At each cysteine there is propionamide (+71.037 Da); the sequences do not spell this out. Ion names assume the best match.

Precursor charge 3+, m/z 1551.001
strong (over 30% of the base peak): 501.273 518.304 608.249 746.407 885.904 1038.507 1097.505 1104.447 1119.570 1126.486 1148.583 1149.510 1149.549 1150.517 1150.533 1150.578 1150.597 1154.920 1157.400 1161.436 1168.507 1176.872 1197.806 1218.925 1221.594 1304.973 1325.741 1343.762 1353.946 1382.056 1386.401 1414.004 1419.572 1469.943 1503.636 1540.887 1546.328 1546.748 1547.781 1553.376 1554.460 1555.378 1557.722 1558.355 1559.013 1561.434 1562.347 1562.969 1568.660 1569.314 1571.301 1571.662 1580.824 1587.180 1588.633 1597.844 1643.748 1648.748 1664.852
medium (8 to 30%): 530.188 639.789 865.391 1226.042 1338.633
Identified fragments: 865.391 y7, 639.789 y10^2, 1587.180 y26^2, 518.304 b5, 746.407 b7, 1038.507 b9, 1648.748 y14-H2O
Best match: FVAISDLYEPIDDGCESQVFCSCSYDATTHFETTCNDIK
ID confidence: 0.60
Other candidates: none of these (0.40)
Observed mass: 4649.981 Da

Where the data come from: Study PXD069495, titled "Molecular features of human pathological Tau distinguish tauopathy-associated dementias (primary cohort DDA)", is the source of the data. Derived from Homo sapiens. Recorded for this sample: material: cerebral cortex; clinical group: chronic traumatic encephalopathy; extract: sarkosyl-insoluble fraction. The peptides result from digestion with trypsin. The measurements were made on timsTOF Pro.